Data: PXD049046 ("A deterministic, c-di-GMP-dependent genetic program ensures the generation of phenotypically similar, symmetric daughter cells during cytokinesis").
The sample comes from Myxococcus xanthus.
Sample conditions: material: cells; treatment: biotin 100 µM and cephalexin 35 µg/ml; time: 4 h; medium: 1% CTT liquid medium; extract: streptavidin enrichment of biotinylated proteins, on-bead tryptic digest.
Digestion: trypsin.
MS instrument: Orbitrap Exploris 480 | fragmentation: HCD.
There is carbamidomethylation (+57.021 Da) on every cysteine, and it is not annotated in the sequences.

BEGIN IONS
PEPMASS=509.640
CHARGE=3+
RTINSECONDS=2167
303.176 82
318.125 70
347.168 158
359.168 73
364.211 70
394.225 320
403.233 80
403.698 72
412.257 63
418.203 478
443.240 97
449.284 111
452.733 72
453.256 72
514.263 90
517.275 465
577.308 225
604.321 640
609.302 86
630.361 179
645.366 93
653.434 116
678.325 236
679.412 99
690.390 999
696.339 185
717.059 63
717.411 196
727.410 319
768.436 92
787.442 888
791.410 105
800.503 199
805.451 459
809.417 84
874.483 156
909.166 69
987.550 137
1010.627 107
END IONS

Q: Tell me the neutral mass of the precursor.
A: The neutral mass is 1525.898 Da, from (m/z − 1.00728) × 3.

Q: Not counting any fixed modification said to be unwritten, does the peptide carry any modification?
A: No modification to report.

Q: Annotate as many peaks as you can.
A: y3 +GDR at 347.168, y4 +A at 418.203, y5 +V at 517.275, y6 +L at 630.361, y7 +P at 727.410, y7^2 at 364.211, y8 +F at 874.483, y9 +I at 987.550, b5 at 412.257, b7 +KI at 653.434, b8 +F at 800.503, b9^2 +P at 449.284, b10 +L at 1010.627

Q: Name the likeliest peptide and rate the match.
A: GLGALKIFPLVAGDR - firm
Probable second peptide in the scan: EHASALSLLGMLQR, 3+, precursor 509.28. Ions: y2 at 303.176, y5 at 604.321, b6 at 609.302, y6 at 717.411, b8 at 809.417